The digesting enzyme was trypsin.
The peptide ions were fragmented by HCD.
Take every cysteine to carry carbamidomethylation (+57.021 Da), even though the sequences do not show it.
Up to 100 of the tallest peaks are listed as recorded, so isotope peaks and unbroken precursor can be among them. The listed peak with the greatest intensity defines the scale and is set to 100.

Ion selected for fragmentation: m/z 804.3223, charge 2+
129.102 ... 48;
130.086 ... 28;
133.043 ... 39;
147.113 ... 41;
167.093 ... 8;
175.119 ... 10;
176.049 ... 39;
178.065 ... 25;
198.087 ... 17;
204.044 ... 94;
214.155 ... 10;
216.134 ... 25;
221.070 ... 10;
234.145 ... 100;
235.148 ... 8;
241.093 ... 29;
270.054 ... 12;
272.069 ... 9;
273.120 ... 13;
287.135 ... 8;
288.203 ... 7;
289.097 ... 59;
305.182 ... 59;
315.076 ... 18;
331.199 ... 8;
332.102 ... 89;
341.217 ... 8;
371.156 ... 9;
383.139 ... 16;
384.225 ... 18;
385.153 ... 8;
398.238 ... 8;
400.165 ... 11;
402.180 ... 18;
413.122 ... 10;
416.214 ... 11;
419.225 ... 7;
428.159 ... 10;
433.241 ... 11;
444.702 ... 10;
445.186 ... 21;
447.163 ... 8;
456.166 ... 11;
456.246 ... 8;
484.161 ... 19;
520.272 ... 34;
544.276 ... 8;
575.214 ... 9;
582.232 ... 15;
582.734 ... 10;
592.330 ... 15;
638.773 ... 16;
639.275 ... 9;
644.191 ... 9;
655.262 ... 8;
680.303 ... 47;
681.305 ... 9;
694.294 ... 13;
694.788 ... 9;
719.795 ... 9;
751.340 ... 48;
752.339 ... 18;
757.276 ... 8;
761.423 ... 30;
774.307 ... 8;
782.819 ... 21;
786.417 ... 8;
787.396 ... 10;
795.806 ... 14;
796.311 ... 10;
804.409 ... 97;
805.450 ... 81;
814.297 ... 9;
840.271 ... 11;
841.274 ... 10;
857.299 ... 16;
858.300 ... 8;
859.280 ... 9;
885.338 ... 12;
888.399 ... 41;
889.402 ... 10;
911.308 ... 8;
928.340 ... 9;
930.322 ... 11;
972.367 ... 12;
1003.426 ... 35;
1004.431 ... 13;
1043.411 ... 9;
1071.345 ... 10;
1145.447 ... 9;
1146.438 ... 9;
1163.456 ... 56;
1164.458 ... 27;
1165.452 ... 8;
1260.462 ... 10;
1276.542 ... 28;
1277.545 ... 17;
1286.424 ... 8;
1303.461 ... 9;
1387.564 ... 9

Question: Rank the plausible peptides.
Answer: [+43.0058]-CQLCDHACSQASK (0.99)

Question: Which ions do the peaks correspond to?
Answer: 129.102: y1-H2O, 130.086: y1-NH3, 133.043: imm C(cam), 147.113: y1, 176.049: a1, 204.044: b1, 216.134: y2-H2O, 234.145: y2, 235.148: y2+i, 287.135: int SQA, 305.182: y3, 315.076: b2-NH3, 332.102: b2, 402.180: int QLC, 413.122: int CDH, 416.214: y4-NH3, 428.159: b3-NH3, 433.241: y4, 444.702: y8²⁺, 445.186: b3, 447.163: int ACSQ, 456.166: int HACS, 484.161: int CDHA, 520.272: y5, 582.232: y10²⁺, 582.734: y10²⁺+i, 638.773: y11²⁺, 639.275: y11²⁺+i, 680.303: y6, 681.305: y6+i, 694.294: y12-NH3²⁺, 751.340: y7, 752.339: y7+i, 795.806: precursor-NH3²⁺, 796.311: precursor-NH3²⁺+i, 840.271: b6-NH3, 841.274: b6-NH3+i, 857.299: b6, 858.300: b6+i, 888.399: y8, 889.402: y8+i, 911.308: b7-NH3, 928.340: b7, 1003.426: y9, 1004.431: y9+i, 1071.345: b8-NH3, 1145.447: y10-H2O, 1163.456: y10, 1164.458: y10+i, 1165.452: y10+2i, 1276.542: y11, 1277.545: y11+i, 1286.424: b10-NH3, 1303.461: b10, 1387.564: y12-NH3

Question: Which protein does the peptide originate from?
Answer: B-cell lymphoma/leukemia 11B (BCL11B, Q9C0K0), residues 457 to 469.

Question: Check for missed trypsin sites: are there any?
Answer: No, none.

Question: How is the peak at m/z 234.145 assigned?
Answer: You are looking at y2 at m/z 234.145, which corresponds to the last 2 residues (SK), charge 1+.

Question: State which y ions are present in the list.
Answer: y1, y2, y3, y4, y5, y6, y7, y8, y9, y10 and y11.